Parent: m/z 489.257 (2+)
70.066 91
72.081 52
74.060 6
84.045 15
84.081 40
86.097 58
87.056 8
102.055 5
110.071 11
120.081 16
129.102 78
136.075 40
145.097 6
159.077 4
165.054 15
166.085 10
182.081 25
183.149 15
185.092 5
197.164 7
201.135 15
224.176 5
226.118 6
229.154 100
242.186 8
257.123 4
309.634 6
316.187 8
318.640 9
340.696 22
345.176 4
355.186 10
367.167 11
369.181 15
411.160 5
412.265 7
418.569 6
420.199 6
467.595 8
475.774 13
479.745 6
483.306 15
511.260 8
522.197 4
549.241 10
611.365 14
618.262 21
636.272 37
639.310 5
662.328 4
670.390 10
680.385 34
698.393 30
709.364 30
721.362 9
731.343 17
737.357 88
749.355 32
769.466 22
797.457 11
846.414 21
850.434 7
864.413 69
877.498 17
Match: LPQGHESPI (prob. 0.99)
Mods: none
Calculated mass: 976.4978 Da
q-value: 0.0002
Protein's organism: Homo sapiens
Measured neutral mass: 976.499 Da
Order taken from the database: P2-Q3, G4-E6
Ions assigned: 229.154 = y2 +PI, 316.187 = y3 +S, 639.310 = y6 +GHE, 864.413 = y8 +PQ, 662.328 = b6, 749.355 = b7 +S, 846.414 = b8 +P, 731.343 = b7-H2O, 183.149 = a2, 721.362 = a7, 411.160 = internal GHES, 420.199 = internal PQGH, 549.241 = internal PQGHE, 636.272 = internal PQGHES, 70.066 = Imm-P, 84.045 = Imm-E-H2O, 86.097 = Imm-L/I, 102.055 = Imm-E, 110.071 = Imm-H

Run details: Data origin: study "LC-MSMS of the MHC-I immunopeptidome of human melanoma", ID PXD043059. The sample was prepared from Homo sapiens. Sample details: extract: MHC class I immunoprecipitated peptides. Peptides analyzed as is, no protease digest. Instrument | orbitrap.